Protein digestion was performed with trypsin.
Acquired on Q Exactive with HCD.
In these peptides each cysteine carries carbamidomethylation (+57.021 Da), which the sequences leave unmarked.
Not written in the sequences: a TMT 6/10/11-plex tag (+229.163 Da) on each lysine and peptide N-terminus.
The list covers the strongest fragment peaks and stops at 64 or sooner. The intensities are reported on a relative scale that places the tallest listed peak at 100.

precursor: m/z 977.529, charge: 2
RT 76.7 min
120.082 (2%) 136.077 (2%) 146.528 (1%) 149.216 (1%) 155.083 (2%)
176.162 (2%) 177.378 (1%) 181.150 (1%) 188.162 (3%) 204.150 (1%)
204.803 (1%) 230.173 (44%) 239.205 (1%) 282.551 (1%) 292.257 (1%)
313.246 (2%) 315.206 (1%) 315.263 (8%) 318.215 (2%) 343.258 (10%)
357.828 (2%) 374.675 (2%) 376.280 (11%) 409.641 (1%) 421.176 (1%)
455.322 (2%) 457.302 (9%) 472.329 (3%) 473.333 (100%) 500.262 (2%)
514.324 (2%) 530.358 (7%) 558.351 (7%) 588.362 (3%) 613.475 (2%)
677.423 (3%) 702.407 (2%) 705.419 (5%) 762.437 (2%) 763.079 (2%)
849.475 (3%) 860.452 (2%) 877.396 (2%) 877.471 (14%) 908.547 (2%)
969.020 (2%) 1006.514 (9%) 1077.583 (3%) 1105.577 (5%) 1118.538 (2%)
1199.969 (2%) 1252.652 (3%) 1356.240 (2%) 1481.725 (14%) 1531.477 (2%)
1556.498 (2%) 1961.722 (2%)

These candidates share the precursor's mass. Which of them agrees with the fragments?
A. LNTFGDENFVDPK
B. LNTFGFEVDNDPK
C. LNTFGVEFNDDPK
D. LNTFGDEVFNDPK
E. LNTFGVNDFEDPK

Best fit: D
b and y ion matches: 12 for A, 11 for B, 9 for C, 16 for D and 9 for E.

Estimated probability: 0.99
Marked peaks:
120.082 → imm F
230.173 → whole tag
315.263 → a1+
343.258 → b1+
376.280 → y1+
421.176 → internal TFGD
455.322 → y2-H2O+
457.302 → b2+
473.333 → y2+
530.358 → a3+
558.351 → b3+
588.362 → y3+
677.423 → a4+
702.407 → y4+
705.419 → b4+
762.437 → b5+
849.475 → y5+
860.452 → b6-NH3+
877.471 → b6+
969.020 → prec-NH3++
1006.514 → b7+
1077.583 → y7+
1105.577 → b8+
1252.652 → b9+
1481.725 → b11+